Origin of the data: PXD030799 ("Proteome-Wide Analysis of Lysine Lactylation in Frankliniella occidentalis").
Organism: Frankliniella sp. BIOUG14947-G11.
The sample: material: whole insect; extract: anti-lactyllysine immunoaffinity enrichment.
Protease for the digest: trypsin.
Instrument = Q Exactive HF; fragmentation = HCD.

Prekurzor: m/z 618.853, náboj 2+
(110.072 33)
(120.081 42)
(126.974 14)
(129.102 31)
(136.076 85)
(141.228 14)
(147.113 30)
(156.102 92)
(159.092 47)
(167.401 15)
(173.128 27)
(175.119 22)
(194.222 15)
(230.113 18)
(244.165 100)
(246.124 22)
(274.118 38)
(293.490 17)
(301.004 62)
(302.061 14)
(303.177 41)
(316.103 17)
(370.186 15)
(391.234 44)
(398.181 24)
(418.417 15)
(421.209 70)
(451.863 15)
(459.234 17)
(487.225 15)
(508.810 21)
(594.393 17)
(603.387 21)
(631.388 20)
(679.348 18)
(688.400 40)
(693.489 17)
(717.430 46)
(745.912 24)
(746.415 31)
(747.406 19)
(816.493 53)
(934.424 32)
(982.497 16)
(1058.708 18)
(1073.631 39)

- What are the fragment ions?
  147.113 y1+ +K | 244.165 y2+ +P | 391.234 y3+ +F | 603.387 y5+ +LV | 717.430 y6+ +N | 816.493 y7+ +V | 508.810 y8++ +K(lac) | 1073.631 y9+ +G | 421.209 b3+ +YGK(lac) | 747.406 b6+ +VNL | 129.102 y1-H2O+ | 120.081 F immonium | 136.076 Y immonium

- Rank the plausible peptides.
  YGK(lac)VNLVFPK
Posterior probability: 90%
Also possible: none in contention

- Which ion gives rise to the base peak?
  m/z: 244.165 | Ion: y2+ | Description: the last 2 residues (PK), charge 1+

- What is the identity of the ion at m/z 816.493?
  You are looking at y7+ at m/z 816.493, which corresponds to the last 7 residues (VNLVFPK), charge 1+.